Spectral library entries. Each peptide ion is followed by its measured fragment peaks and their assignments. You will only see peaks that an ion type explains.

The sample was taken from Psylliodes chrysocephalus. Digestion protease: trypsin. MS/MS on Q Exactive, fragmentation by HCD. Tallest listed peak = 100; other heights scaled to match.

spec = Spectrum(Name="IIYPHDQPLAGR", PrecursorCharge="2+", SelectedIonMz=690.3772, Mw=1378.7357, data=[(110.072,9,"imm H"),(136.076,21,"imm Y"),(175.119,6,"y_1"),(199.181,33,"a_2"),(207.124,3,"int. PH-28"),(227.175,45,"b_2"),(232.141,3,"y_2"),(235.119,15,"int. PH"),(242.149,3,"int. LAG"),(244.092,1,"int. DQ"),(253.094,4,"int. HD"),(350.146,6,"int. PHD"),(390.238,4,"b_3"),(398.180,1,"int. YPH"),(447.233,74,"y_8^2"),(478.204,4,"int. PHDQ"),(486.756,6,"y_9-18^2"),(487.251,3,"y_9-17^2"),(495.759,100,"y_9^2"),(513.314,12,"y_5"),(568.283,6,"y_10-18^2"),(577.290,36,"y_10^2"),(624.348,3,"b_5"),(633.830,4,"y_11^2"),(641.374,18,"y_6"),(739.376,1,"b_6"),(756.401,23,"y_7"),(893.457,12,"y_8"),(990.512,51,"y_9"),(1153.576,14,"y_10")])
Match probability: 0.99

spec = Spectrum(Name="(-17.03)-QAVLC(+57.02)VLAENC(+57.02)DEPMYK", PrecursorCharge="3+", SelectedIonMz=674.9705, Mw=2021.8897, data=[(147.113,27,"y_1"),(155.083,7,"a_2"),(157.134,7,"int. LA-28"),(185.130,10,"int. LA"),(185.165,18,"int. VL-28"),(201.088,9,"int. AE"),(213.160,15,"int. VL"),(216.099,6,"int. EN-28"),(226.084,7,"int. EN-18"),(229.099,5,"int. PM"),(232.111,47,"int. C(+57.02)V-28"),(244.095,6,"int. EN"),(254.150,25,"a_3"),(260.106,41,"int. C(+57.02)V"),(269.639,4,"y_4^2"),(274.122,22,"int. LC(+57.02)"),(275.080,4,"int. NC(+57.02)"),(282.146,28,"b_3"),(292.166,3,"y_2-18"),(310.176,36,"y_2"),(367.234,32,"a_4"),(373.191,47,"int. VLC(+57.02)"),(392.164,8,"int. PMY"),(395.228,57,"b_4"),(441.219,7,"y_3"),(444.229,11,"int. AVLC(+57.02)"),(471.691,8,"y_7^2"),(528.705,5,"y_8^2"),(538.269,100,"y_4"),(555.261,25,"b_5"),(626.332,7,"a_6"),(649.302,16,"y_5-18"),(654.326,16,"b_6"),(667.313,23,"y_5"),(767.413,11,"b_7"),(782.336,43,"y_6"),(942.367,24,"y_7"),(956.430,12,"y_16^2"),(1039.382,7,"y_8-17"),(1056.411,27,"y_8"),(1167.455,3,"y_9-18"),(1168.434,10,"y_9-17"),(1185.463,19,"y_9"),(1239.469,6,"y_10-17"),(1256.488,26,"y_10"),(1369.572,19,"y_11")])
Match probability: 0.99

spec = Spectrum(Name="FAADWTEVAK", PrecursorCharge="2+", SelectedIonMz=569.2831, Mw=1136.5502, data=[(84.081,3,"imm K-17"),(102.055,1,"imm E"),(115.087,2,"int. AA-28"),(120.081,100,"imm F"),(129.102,6,"y_1-18"),(130.086,3,"y_1-17"),(143.082,3,"int. AA"),(147.113,10,"y_1"),(159.076,2,"int. AD-28"),(159.092,6,"imm W"),(187.071,3,"int. AD"),(191.118,70,"a_2"),(200.139,2,"y_2-18"),(201.123,2,"y_2-17"),(218.152,7,"y_2"),(219.113,57,"b_2"),(231.097,2,"int. TE"),(258.109,2,"int. AAD"),(274.119,1,"int. DW-28"),(288.135,1,"int. WT"),(290.149,6,"b_3"),(302.112,1,"int. DW"),(317.218,7,"y_3"),(330.165,2,"int. TEV"),(358.684,1,"y_6-17^2"),(373.150,1,"int. ADW"),(399.164,1,"int. WTE-18"),(405.174,4,"b_4"),(417.176,1,"int. WTE"),(446.261,5,"y_4"),(474.199,2,"int. ADWT"),(532.203,2,"int. DWTE"),(547.309,11,"y_5"),(674.298,2,"b_6-18"),(733.387,15,"y_6"),(848.415,16,"y_7"),(901.442,1,"y_8-18"),(919.451,37,"y_8"),(990.488,12,"y_9")])
Match probability: 0.99

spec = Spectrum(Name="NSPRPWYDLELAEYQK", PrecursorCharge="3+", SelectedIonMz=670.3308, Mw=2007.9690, data=[(147.113,20,"y_1"),(157.134,8,"int. LA-28"),(174.087,66,"a_2"),(185.129,7,"int. LA"),(201.088,10,"int. AE"),(201.123,22,"int. DL-28"),(202.082,43,"b_2"),(215.140,16,"int. LE-28"),(229.118,10,"int. DL"),(243.133,18,"int. LE"),(254.161,14,"int. PR"),(257.160,15,"y_2-18"),(258.144,27,"y_2-17"),(275.171,23,"y_2"),(279.097,9,"int. YD"),(284.139,8,"y_4^2"),(292.129,27,"int. YQ"),(314.171,8,"int. ELA"),(358.161,9,"int. DLE"),(364.150,8,"int. AEY"),(438.235,48,"y_3"),(443.215,10,"int. ELAE"),(455.238,11,"b_4"),(499.728,14,"b_8-18^2"),(500.223,21,"b_8-17^2"),(549.264,11,"y_4-18"),(556.762,6,"b_9-17^2"),(557.268,6,"b_9-17^2+i"),(562.232,8,"int. PWYD"),(565.275,10,"b_9^2"),(567.276,44,"y_4"),(620.792,6,"b_10-18^2"),(629.799,12,"b_10^2"),(638.315,100,"y_5"),(686.337,3,"b_11^2"),(710.373,6,"a_6"),(721.345,7,"b_6-17"),(738.371,20,"b_6"),(751.399,90,"y_6"),(815.384,36,"int. PRPWYD"),(862.431,10,"y_7-18"),(863.419,6,"y_7-17"),(880.442,53,"y_7"),(895.946,13,"y_14-17^2"),(901.434,14,"b_7"),(904.455,92,"y_14^2"),(947.965,7,"y_15^2"),(993.518,15,"y_8"),(998.449,9,"b_8-18"),(999.434,22,"b_8-17"),(1016.459,90,"b_8"),(1108.549,15,"y_9"),(1112.503,11,"b_9-17"),(1129.544,21,"b_9"),(1258.587,34,"b_10")])
Match probability: 0.99

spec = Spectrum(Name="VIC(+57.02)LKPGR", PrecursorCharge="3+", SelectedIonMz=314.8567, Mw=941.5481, data=[(70.066,14,"imm P"),(72.081,74,"imm V"),(84.081,12,"imm K-17"),(86.097,100,"imm L/I"),(133.043,4,"imm C(cam)"),(175.119,15,"y_1"),(185.165,33,"a_2"),(213.160,7,"b_2"),(242.185,3,"int. LK"),(246.128,25,"int. IC(+57.02)-28"),(274.121,19,"int. IC(+57.02)"),(285.689,2,"y_5^2"),(329.193,47,"y_3"),(357.191,8,"y_6-17^2"),(365.704,76,"y_6^2"),(422.246,43,"y_7^2"),(457.288,22,"y_4"),(570.372,22,"y_5"),(730.398,7,"y_6")])
Match probability: 0.99

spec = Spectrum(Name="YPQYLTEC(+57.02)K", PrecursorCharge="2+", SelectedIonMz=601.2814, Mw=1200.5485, data=[(84.045,5,"imm E-18"),(84.081,6,"imm K-17"),(86.097,18,"imm L/I"),(101.071,13,"imm Q"),(102.055,1,"imm E"),(129.102,16,"y_1-18"),(130.087,6,"y_1-17"),(133.043,7,"imm C(cam)"),(136.076,48,"imm Y"),(147.113,17,"y_1"),(198.123,7,"int. PQ-28"),(215.138,1,"int. LT"),(226.119,37,"int. PQ"),(233.129,23,"a_2"),(261.123,16,"b_2"),(264.134,2,"int. QY-28"),(289.133,5,"y_2-18"),(290.115,3,"y_2-17"),(292.127,2,"int. QY"),(307.143,38,"y_2"),(371.171,4,"b_3-18"),(389.182,20,"b_3"),(391.129,1,"int. TEC(+57.02)"),(418.175,6,"y_3-18"),(436.185,8,"y_3"),(462.216,10,"y_7-18^2"),(471.227,3,"y_7^2"),(510.743,3,"y_8-18^2"),(511.237,19,"y_8-17^2"),(519.750,100,"y_8^2"),(524.249,3,"a_4"),(537.233,24,"y_4"),(552.246,4,"b_4"),(632.306,1,"y_5-18"),(637.335,2,"a_5"),(650.318,20,"y_5"),(665.330,2,"b_5"),(813.381,46,"y_6"),(923.425,4,"y_7-18"),(924.412,14,"y_7-17"),(941.440,21,"y_7"),(1038.490,12,"y_8")])
Match probability: 0.99